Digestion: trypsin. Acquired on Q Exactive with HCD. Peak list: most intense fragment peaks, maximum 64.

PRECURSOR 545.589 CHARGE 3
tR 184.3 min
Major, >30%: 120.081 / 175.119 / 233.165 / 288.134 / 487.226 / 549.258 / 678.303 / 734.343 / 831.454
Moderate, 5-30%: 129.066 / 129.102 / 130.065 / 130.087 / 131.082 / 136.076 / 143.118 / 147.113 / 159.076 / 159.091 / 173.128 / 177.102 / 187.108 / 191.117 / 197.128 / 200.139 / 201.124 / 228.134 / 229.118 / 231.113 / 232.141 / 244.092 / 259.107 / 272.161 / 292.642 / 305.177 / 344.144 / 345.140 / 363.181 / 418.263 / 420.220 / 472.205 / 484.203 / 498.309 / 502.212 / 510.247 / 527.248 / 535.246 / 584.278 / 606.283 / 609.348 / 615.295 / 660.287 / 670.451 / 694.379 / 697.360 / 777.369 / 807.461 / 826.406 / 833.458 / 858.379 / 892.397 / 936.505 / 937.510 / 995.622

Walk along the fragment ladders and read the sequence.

Precursor at m/z 545.589 and 3+, hence neutral mass 1633.745 Da.

y series, reading in from the C-terminus, initial value water plus a proton (19.018):
y1 175.119: +156.101 = R
y2 232.141: +57.022 = G
y3 363.181: +131.040 = M
y4 549.258: +186.077 = W
y5 678.303: +129.045 = E
y6 777.369: +99.066 = V
y7 892.397: +115.028 = D
Intact peptide (MH+) less the final y ion: 742.36 = a gap that this step does not resolve

b series | from N-terminus | start H+ (1.007):
b2 159.076: +158.069 = possibly A + S, or G + T
b3 272.161: +113.085 = L/I
b5 502.212: +230.051 = perhaps D + D
b6 615.295: +113.083 = L/I
b8 858.379: +243.084 = possibly D + Q, or E + N, or G + W

Across the two ladders, b 615.295 to the complement of y 892.397: 128.07 = Q

Combined: [158.069]L[230.051]LQDVEWMGR. These steps give only the mass of each gap. L = Leu or Ile.

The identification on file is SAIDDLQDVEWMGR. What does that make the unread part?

- SA: calculated 158.069, observed 158.069
- DD: calculated 230.054, observed 230.051
Calculated mass 1633.741 Da; observed 1633.745 Da.

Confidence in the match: 0.99
Interpreted peaks: 131.082 is a2 | 159.076 is b2 | 159.091 is immonium W | 175.119 is y1 | 232.141 is y2 | 272.161 is b3 | 344.144 is internal-IDD | 363.181 is y3 | 472.205 is internal-DDLQ | 484.203 is b5-H2O | 502.212 is b5 | 549.258 is y4 | 615.295 is b6 | 660.287 is y5-H2O | 678.303 is y5 | 777.369 is y6 | 858.379 is b8 | 892.397 is y7